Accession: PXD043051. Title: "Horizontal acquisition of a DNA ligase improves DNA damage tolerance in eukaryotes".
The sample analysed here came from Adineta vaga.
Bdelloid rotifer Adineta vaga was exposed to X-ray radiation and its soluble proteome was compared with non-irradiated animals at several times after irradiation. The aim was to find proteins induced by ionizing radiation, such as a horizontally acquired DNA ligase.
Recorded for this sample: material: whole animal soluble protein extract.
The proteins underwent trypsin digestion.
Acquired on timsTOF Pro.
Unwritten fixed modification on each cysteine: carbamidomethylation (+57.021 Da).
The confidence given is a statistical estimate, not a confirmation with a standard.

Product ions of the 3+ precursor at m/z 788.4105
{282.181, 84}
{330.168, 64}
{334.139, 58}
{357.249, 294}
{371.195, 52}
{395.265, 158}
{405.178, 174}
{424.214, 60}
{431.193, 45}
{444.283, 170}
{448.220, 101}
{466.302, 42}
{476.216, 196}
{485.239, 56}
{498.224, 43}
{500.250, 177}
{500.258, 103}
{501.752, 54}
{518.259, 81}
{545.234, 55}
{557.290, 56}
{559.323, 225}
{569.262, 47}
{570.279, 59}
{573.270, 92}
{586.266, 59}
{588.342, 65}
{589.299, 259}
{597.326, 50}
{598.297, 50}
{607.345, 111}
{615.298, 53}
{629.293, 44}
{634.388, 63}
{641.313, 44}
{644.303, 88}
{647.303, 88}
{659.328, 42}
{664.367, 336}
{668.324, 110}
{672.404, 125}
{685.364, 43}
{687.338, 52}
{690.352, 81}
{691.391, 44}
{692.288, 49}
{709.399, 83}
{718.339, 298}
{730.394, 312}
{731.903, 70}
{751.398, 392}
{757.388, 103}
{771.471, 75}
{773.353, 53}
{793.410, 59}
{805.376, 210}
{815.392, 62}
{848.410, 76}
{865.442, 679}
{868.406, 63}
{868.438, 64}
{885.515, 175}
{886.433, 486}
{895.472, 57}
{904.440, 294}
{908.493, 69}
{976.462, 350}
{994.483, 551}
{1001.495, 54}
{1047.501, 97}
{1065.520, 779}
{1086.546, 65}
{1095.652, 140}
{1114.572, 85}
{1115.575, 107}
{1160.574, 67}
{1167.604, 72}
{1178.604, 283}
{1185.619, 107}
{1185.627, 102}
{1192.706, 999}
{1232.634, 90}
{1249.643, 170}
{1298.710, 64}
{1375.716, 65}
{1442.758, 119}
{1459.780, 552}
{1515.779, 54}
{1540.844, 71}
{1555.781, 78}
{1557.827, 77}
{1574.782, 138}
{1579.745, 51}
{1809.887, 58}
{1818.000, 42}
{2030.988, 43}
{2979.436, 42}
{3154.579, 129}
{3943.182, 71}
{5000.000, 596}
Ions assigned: y3+ 357.249, y4+ 444.283, y5+ 607.345, y6+ 664.367, y7+ 751.398, y8+ 865.442, y9+ 994.483, y10+ 1065.520, y11+ 1178.604, y12+ 1249.643, y14+ 1459.780, y14++ 730.394, b4+ 405.178, b5+ 476.216, b6+ 589.299, b7+ 718.339, b8+ 805.376, b9+ 904.440, b10+ 1001.495, b11+ 1114.572, b12+ 1185.619, b13+ 1298.710, y8-NH3+ 848.410, y10-H2O+ 1047.501, y14-NH3+ 1442.758, y15-H2O+ 1540.844, b9-H2O+ 886.433, b12-H2O+ 1167.604, a5+ 448.220, PLA internal 282.181, LES internal 330.168, FAD internal 334.139, ADAL internal 371.195, PLAL internal 395.265, PLALA internal 466.302, b11+ M+1 1115.575
Ranking: {"AFADALESVPLALAENSGYSPIK": 0.99}
Mods: none
Monoisotopic mass: 2362.2056 Da
Precursor mass error: +1.7 ppm
Matched intensity: 55%
Bond coverage: 17 of 22
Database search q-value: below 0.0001
Measured neutral mass: 2362.210 Da
Residues the ladder does not order: A1-D4, P21-K23